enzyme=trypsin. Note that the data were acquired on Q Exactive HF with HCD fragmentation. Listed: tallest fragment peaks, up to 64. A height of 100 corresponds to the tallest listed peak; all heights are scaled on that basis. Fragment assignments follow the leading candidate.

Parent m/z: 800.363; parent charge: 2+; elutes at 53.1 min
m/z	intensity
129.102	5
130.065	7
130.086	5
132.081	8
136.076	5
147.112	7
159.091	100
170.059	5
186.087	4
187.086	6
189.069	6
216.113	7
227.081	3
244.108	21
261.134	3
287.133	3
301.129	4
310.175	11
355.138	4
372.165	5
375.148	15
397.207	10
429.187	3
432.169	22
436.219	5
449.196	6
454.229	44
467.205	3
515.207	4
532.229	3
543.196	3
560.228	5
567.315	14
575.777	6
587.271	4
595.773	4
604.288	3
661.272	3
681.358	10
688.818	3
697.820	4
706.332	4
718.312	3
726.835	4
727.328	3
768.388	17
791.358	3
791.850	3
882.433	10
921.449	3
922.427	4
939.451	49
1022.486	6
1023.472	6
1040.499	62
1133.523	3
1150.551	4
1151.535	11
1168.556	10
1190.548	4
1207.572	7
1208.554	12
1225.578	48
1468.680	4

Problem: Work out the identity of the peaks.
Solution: 147.112 = y1, 310.175 = y2, 397.207 = y3, 454.229 = y4, 567.315 = y5, 681.358 = y6, 768.388 = y7, 882.433 = y8, 939.451 = y9, 1040.499 = y10, 1168.556 = y11, 1225.578 = y12, 706.332 = y13++, 1468.680 = y14, 189.069 = b2, 375.148 = b3, 432.169 = b4, 560.228 = b5, 661.272 = b6, 129.102 = y1-H2O, 130.086 = y1-NH3, 436.219 = y4-H2O, 921.449 = y9-H2O, 922.427 = y9-NH3, 1022.486 = y10-H2O, 1023.472 = y10-NH3, 1150.551 = y11-H2O, 1151.535 = y11-NH3, 575.777 = y11-H2O++, 1207.572 = y12-H2O, 1208.554 = y12-NH3, 604.288 = y12-H2O++, 697.820 = y13-NH3++, 543.196 = b5-NH3, 532.229 = a5, 791.358 = precursor-H2O++, 791.850 = precursor-NH3++, 186.087 = internal GQ, 216.113 = internal GW-CO, 244.108 = internal GW, 287.133 = internal GQT, 301.129 = internal GWG, 372.165 = internal WGQ, 429.187 = internal GWGQ, 136.076 = imm(Y), 159.091 = imm(W)

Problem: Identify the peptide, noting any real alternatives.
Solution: MGWGQTGNSNIGSYK [0.99]

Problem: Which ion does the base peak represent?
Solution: m/z 159.091: imm(W), the immonium ion of tryptophan.

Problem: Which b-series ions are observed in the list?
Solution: b2, b3, b4, b5 and b6.